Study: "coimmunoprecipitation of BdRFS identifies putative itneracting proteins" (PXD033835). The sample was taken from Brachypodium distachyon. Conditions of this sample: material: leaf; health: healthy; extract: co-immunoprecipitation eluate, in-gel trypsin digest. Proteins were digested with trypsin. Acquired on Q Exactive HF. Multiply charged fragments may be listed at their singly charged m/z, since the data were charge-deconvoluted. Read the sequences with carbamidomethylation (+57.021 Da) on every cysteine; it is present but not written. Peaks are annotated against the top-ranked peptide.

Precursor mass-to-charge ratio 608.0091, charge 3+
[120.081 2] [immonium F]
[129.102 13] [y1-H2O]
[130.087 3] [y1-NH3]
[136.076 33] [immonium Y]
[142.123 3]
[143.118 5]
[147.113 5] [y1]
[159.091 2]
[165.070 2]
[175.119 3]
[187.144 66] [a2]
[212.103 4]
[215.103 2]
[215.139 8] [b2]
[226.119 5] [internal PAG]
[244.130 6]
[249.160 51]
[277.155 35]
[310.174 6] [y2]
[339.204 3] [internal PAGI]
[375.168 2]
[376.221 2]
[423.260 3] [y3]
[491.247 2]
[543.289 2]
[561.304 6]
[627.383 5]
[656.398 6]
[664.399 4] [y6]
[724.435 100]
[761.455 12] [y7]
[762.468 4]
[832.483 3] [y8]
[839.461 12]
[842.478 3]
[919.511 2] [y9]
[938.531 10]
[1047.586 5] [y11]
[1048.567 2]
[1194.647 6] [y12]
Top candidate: TIGIDKFGASAPAGIIYK
Probability: 0.99
PTMs: none
Elemental formula: C85H136N20O24
Calculated monoisotopic mass: 1821.0036 Da
Bonds covered: 10 of 17
From protein: transketolase (LOC100837200, I1H1V5)
Protein's organism: Brachypodium distachyon
Measured neutral mass: 1821.005 Da
Residues whose order the peaks leave open: T1-I2, G3-K6, G8-A9, A13-I15